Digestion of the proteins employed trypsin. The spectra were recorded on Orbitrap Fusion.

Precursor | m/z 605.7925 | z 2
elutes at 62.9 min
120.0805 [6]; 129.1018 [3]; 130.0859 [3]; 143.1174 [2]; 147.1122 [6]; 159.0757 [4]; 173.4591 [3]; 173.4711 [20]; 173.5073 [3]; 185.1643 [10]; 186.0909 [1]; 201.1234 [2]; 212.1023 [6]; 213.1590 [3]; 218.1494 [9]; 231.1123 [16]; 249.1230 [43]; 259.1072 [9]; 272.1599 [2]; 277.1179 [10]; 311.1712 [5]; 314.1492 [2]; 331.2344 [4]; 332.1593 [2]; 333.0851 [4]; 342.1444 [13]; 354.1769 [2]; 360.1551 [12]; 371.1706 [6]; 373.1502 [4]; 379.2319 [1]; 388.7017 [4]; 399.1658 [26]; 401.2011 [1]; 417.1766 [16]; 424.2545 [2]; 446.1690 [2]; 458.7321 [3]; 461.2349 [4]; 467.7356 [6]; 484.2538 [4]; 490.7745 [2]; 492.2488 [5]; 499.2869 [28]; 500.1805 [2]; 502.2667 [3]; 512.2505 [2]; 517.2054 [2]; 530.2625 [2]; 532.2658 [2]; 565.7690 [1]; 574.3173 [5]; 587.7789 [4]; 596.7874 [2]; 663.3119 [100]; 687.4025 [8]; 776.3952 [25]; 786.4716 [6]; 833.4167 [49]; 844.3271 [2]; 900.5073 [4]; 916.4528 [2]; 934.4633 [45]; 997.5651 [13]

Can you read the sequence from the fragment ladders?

Precursor neutral mass is 1209.570 Da (m/z 605.7925, charge state 2+).

Start at 19.018 (water plus a proton) and follow the y series from the C-terminus:
y1 147.1122: +128.0944 = K
y2 218.1494: +71.0372 = A
y3 331.2344: +113.0850 = L/I
y4 492.2488: +161.0144 = C(+58.01)
y6 663.3119: +171.0631 = a gap that may be G + N (this step gives no order)
y7 776.3952: +113.0833 = L/I
y8 833.4167: +57.0215 = G
y9 934.4633: +101.0466 = T
Beyond the last y ion, up to the whole peptide (MH+): 276.11 = a gap that may be E + F (this step gives no order)

So far the sequence reads [276.11]TGL[171.0631]C(cm)LAK, with masses in place of the unread parts. Read L as L or I.

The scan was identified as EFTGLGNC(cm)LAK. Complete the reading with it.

276.11 = EF (calculated 276.111)
171.0631 = GN (calculated 171.064)
The peptide's calculated mass is 1209.570 Da.

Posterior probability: 99%
Peak assignments: imm(F) at 120.0805; y1-H2O at 129.1018; y1-NH3 at 130.0859; y1 at 147.1122; int. TG at 159.0757; y2-NH3 at 201.1234; y2 at 218.1494; a2 at 249.1230; b2-H2O at 259.1072; int. TGL at 272.1599; b2 at 277.1179; y3 at 331.2344; y6++ at 332.1593; int. GNC(cm) at 333.0851; b3-H2O at 360.1551; y7++ at 388.7017; b4-H2O at 417.1766; int. LGNC(cm) at 446.1690; y9-H2O++ at 458.7321; y9++ at 467.7356; y4 at 492.2488; b5-H2O at 530.2625; y10-H2O++ at 532.2658; prec-H2O++ at 596.7874; y6 at 663.3119; y7 at 776.3952; y8 at 833.4167; y9-H2O at 916.4528; y9 at 934.4633
Apparently also in the isolation window: IVPNVLLEQGK (2+), giving b2 at 213.1590; b4 at 424.2545; y4 at 461.2349; y5 at 574.3173; y6 at 687.4025; y7 at 786.4716; y8 at 900.5073; y9 at 997.5651